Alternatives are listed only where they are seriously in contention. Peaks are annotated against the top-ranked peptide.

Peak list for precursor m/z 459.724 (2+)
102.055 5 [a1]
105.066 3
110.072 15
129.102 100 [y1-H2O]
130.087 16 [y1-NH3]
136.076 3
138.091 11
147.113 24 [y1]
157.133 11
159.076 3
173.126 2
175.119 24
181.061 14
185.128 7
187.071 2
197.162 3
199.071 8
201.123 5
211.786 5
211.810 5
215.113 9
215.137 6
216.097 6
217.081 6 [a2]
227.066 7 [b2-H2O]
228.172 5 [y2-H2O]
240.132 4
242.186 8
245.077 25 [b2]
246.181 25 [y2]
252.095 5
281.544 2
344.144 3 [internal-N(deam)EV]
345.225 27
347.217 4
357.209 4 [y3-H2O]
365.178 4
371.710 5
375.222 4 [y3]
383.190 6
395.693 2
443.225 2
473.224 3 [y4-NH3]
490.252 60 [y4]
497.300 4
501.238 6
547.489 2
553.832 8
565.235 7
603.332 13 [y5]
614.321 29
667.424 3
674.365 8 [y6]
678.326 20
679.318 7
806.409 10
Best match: EDAIN(deam)EVK
ID confidence: firm
Mods: deamidation on N5
Calculated monoisotopic mass: 917.4342 Da
Explained intensity: 50%
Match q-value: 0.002
Organism: Bacillus subtilis
Order not shown by the fragments: E1-D2

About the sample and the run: Taxonomy: Bacillus subtilis subsp. subtilis str. 168. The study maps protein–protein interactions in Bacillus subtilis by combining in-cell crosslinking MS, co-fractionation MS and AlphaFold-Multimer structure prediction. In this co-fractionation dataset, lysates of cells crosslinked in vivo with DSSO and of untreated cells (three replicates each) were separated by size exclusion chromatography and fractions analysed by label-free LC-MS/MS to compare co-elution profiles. Digest: trypsin. The data come from Q Exactive.